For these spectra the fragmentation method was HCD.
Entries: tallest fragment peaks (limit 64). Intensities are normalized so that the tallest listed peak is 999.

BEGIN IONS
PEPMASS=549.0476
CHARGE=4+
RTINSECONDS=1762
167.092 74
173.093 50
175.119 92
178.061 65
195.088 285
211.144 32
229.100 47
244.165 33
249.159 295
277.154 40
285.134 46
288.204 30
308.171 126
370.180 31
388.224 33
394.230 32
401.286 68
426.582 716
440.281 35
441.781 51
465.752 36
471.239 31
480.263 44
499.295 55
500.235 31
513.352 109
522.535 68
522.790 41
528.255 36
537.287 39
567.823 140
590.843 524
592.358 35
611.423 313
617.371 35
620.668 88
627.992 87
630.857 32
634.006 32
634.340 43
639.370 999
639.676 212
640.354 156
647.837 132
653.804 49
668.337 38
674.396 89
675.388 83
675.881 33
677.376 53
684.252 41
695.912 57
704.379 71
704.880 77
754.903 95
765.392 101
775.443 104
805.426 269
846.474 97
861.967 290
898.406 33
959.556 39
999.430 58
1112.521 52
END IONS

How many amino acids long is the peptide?
A total of 18 residues.

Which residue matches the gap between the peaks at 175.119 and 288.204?
The step is 113.085; leucine or isoleucine (L/I) has residue mass 113.084 and matches it.

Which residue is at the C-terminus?
That is arginine (R).

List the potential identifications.
- YIGHLTTLC(cam)HDRDPLILR - 0.99

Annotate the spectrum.
175.119 -> y1 | 288.204 -> y2 | 401.286 -> y3 | 611.423 -> y5 | 441.781 -> y7^2 | 499.295 -> y8^2 | 567.823 -> y9^2 | 647.837 -> y10^2 | 704.379 -> y11^2 | 754.903 -> y12^2 | 805.426 -> y13^2 | 537.287 -> y13^3 | 861.967 -> y14^2 | 620.668 -> y15^3 | 465.752 -> y15^4 | 639.676 -> y16^3 | 677.376 -> y17^3 | 277.154 -> b2 | 471.239 -> b4 | 528.255 -> b13^3 | 249.159 -> a2 | 308.171 -> internal IGH | 704.880 -> y11^2 M+1